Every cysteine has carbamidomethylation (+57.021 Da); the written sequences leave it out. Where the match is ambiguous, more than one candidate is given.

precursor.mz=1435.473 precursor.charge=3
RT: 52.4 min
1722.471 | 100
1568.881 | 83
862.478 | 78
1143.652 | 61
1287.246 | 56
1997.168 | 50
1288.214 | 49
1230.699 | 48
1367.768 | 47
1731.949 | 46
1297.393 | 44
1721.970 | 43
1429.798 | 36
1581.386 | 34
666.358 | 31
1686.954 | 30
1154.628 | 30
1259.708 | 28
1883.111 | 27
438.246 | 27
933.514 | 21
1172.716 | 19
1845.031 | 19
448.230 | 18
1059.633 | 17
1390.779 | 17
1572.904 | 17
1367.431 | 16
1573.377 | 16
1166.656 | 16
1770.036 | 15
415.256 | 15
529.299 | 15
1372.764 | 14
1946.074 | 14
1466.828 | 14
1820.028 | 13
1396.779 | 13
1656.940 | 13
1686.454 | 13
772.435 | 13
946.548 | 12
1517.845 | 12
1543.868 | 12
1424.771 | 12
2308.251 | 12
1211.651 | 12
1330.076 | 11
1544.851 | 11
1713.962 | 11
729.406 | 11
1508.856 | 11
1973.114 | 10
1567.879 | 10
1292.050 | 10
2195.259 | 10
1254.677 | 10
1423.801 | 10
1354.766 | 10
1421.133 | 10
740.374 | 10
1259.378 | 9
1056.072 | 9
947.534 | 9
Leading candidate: (pyro)-QRAVPVQALLLNQELLLNPTHQIYPVTQPLAPVHNPISV
ID confidence: near certain
Modifications: cyclisation to pyroglutamate on the N-terminus
Molecular formula: C198H319N53O54
Explained intensity: 72%
Protein: Beta-casein (CSN2, P05814)
Species: Homo sapiens
Measured neutral mass: 4303.397 Da
Residues the ladder does not order: Q1-V4, P5-L9, N12-E14, P19-T20, P25-V26, T27-Q28, P29-L30, P32-V33, P36-V39
Peak annotations: 415.256 y4, 438.246 b4, 448.230 PVHN internal, 529.299 y5, 666.358 y6, 740.374 PTHQIY internal, 772.435 b14^2+, 862.478 y8, 933.514 y9, 946.548 b9, 1059.633 b10, 1143.652 y11, 1154.628 y21^2+, 1166.656 b21^2+, 1172.716 b11, 1211.651 y22^2+, 1230.699 b22^2+, 1254.677 y12-NH3, 1287.246 b23^2+, 1372.764 y13, 1429.798 prec-NH3^3+, 1466.828 b26^2+, 1543.868 b14, 1568.881 y15, 1581.386 b28^2+, 1656.940 b15, 1686.454 b30^2+, 1686.954 b30^2+ 13C, 1721.970 b31^2+, 1722.471 b31^2+ 13C, 1731.949 y16, 1770.036 b16, 1820.028 b33^2+, 1845.031 y17, 1883.111 b17, 1997.168 b18, 2195.259 b20, 2308.251 y21

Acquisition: Species: Homo sapiens. Conditions of this sample: material: breast milk. Fragmentation: HCD.